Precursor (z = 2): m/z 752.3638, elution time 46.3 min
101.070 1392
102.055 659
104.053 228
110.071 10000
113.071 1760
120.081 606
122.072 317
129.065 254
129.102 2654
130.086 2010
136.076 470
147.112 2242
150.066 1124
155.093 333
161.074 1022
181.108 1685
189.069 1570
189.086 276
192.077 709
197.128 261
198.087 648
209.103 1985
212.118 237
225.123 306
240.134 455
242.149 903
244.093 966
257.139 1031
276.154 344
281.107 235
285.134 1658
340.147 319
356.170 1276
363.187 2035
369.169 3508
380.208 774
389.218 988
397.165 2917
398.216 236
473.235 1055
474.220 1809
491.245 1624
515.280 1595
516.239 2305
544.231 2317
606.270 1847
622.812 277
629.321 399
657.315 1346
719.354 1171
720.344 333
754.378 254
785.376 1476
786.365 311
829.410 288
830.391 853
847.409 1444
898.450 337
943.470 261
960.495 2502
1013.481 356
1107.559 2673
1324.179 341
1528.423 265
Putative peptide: GMAHFLQIDQSEK
How sure: 0.99
Mods: none
Theoretical neutral mass: 1502.7188 Da
Precursor mass error: -3.8 ppm
Bonds covered: 11 of 12
Protein: Late competence development protein ComFB (HMPREF9195_02176, A0AA87NK69)
Order taken from the database: G1-M2
Annotation:
101.070 1392 Q immonium
102.055 659 E immonium
104.053 228 M immonium
110.071 10000 H immonium
113.071 1760 ?
120.081 606 F immonium
122.072 317 ?
129.065 254 ?
129.102 2654 y1-18
130.086 2010 y1-17
136.076 470 ?
147.112 2242 y1
150.066 1124 ?
155.093 333 ?
161.074 1022 a2
181.108 1685 internal AH-28
189.069 1570 b2
189.086 276 ?
192.077 709 ?
197.128 261 ?
198.087 648 ?
209.103 1985 internal AH
212.118 237 ?
225.123 306 ?
240.134 455 ?
242.149 903 internal LQ
244.093 966 internal DQ
257.139 1031 internal HF-28
276.154 344 y2
281.107 235 ?
285.134 1658 internal HF
340.147 319 ?
356.170 1276 internal AHF
363.187 2035 y3
369.169 3508 a4
380.208 774 ?
389.218 988 internal FLQ
397.165 2917 b4
398.216 236 internal HFL
473.235 1055 y4-18
474.220 1809 y4-17
491.245 1624 y4
515.280 1595 ?
516.239 2305 a5
544.231 2317 b5
606.270 1847 y5
622.812 277 y10^2
629.321 399 a6
657.315 1346 b6
719.354 1171 y6
720.344 333 ?
754.378 254 ?
785.376 1476 b7
786.365 311 ?
829.410 288 y7-18
830.391 853 y7-17
847.409 1444 y7
898.450 337 b8
943.470 261 y8-17
960.495 2502 y8
1013.481 356 b9
1107.559 2673 y9
1324.179 341 ?
1528.423 265 ?

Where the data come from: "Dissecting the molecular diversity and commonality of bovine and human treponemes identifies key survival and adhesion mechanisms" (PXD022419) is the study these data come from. Recorded for this sample: material: cell pellet. The protease here was trypsin. The mass spectrometer used for acquisition was Q Exactive.